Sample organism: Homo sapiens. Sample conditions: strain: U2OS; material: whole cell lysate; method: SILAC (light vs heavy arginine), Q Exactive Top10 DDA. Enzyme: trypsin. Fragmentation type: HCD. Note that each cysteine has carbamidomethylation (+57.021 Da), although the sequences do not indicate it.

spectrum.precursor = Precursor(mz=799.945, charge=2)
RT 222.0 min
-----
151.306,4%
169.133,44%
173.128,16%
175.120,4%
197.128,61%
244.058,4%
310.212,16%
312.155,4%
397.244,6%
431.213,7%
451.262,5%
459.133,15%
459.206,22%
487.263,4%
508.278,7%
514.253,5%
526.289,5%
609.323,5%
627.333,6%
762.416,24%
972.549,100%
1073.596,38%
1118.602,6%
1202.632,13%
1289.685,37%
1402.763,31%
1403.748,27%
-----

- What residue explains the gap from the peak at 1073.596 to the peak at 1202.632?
  For a gap of 129.036, the match is glutamate (E), with residue mass 129.043.

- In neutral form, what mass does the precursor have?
  1597.875 Da; that is (m/z − 1.00728) times 2.

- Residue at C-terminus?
  The residue is arginine (R).

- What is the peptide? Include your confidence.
  PVISETPLPVDLYR [very strong]

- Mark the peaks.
  175.120 [y1 +R]; 451.262 [y3 +LY]; 762.416 [y6 +PVD]; 972.549 [y8 +PL]; 1073.596 [y9 +T]; 1202.632 [y10 +E]; 1289.685 [y11 +S]; 1402.763 [y12 +I]; 197.128 [b2 +PV]; 310.212 [b3 +I]; 397.244 [b4 +S]; 526.289 [b5 +E]; 627.333 [b6 +T]; 508.278 [b5-H2O]; 609.323 [b6-H2O]; 169.133 [a2]; 312.155 [int. PVD]; 431.213 [int. ISET]